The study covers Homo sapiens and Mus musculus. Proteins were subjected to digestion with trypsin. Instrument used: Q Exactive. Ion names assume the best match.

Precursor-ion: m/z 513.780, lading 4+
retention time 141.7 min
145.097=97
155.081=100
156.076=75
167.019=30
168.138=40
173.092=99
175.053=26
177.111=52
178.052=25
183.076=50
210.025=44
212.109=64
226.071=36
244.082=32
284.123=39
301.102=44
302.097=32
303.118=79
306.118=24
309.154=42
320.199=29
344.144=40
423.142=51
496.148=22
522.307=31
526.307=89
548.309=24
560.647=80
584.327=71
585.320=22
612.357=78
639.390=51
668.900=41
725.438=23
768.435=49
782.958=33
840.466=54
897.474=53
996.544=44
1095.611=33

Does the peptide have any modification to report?
No, there is none to report.

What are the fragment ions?
y1 (156.08), y4 (526.31), y5 (639.39), y5^2+ (320.20), y6 (768.44), y7 (897.47), y8 (996.54), y9 (1095.61), y9^2+ (548.31), y10^2+ (612.36), y11^2+ (668.90), y12^2+ (725.44), y13^2+ (782.96), y13^3+ (522.31), y14^2+ (840.47), y14^3+ (560.65), y15^3+ (584.33), b2-H2O (183.08), b3-H2O (284.12), a2 (173.09), ADD internal (302.10), DDL internal (344.14)

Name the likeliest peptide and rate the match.
EATADDLIKVVEELTRIH (confidence 99%)